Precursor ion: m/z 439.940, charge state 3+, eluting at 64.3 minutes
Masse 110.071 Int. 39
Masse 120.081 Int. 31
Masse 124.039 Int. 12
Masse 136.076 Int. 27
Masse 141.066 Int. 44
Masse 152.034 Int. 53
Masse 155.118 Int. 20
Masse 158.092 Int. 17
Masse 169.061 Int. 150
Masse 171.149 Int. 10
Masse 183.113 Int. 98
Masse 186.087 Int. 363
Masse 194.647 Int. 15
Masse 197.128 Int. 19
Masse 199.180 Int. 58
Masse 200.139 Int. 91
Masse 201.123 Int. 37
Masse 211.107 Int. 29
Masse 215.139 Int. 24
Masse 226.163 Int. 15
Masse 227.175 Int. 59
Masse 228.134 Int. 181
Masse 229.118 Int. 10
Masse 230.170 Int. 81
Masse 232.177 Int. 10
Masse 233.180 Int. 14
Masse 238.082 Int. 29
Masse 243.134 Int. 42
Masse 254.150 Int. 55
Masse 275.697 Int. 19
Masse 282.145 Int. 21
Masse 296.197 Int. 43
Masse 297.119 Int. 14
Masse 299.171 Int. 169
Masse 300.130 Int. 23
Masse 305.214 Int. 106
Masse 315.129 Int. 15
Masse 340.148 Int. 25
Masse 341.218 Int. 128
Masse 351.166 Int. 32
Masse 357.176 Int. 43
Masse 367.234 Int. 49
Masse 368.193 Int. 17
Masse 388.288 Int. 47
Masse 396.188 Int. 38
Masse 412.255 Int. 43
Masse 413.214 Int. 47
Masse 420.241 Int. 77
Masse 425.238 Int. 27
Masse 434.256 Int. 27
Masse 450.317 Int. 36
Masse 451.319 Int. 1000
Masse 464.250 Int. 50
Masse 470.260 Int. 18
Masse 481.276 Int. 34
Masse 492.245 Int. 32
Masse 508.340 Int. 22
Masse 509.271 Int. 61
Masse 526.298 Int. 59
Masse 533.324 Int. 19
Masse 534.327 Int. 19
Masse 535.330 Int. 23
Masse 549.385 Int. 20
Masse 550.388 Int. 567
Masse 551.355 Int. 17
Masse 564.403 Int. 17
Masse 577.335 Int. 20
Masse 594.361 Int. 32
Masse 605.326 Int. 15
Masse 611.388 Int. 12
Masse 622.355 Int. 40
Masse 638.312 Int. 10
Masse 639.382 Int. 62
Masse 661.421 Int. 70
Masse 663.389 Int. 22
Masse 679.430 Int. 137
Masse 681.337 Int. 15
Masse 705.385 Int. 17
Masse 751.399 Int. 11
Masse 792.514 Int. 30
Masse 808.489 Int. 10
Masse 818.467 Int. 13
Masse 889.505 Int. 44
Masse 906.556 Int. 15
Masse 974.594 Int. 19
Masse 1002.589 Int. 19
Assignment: GQILNLEVK(+304.21)
How sure: confident, 99%
Modified residues: a TMTpro tag on K9; Molecular formula: C53[13C]7H105N13[15N]2O17; Calculated mass: 1316.7988 Da; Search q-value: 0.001; Measured neutral mass: 1316.798 Da; Order not fixed by the main ion series: G1-Q2
Peaks accounted for: 451.319: y1, 550.388: y2, 186.087: b2, 228.134: LN internal, 299.171: b3, 169.061: b2-NH3, 679.430: y3, 341.218: ILN internal, 305.214: cleaved tag, 200.139: LN-CO internal, 661.421: y3-H2O, 639.382: b6, 509.271: b5-NH3, 227.175: IL internal, 526.298: b5, 199.180: IL-CO internal, 357.176: NLE internal, 412.255: b4, 243.134: LE internal, 622.355: b6-NH3, 201.123: EV-CO internal, 792.514: y4, 211.107: EV-H2O internal, 215.139: LE-CO internal, 282.145: b3-NH3, 275.697: y2²⁺, 470.260: LNLE internal, 158.092: a2, 906.556: y5, 226.163: y1²⁺, 611.388: a6, 751.399: b7-NH3, 229.118: EV internal

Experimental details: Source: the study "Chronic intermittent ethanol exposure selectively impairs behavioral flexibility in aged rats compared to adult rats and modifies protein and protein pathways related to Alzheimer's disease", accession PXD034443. Source organism: Rattus norvegicus. Experimental condition: material: hippocampus; time: young adult (8 weeks old at start); tmt mix: ethanol gavage and water gavage rats; fraction: 24. Cleavage enzyme: trypsin. Instrument used: Q Exactive HF.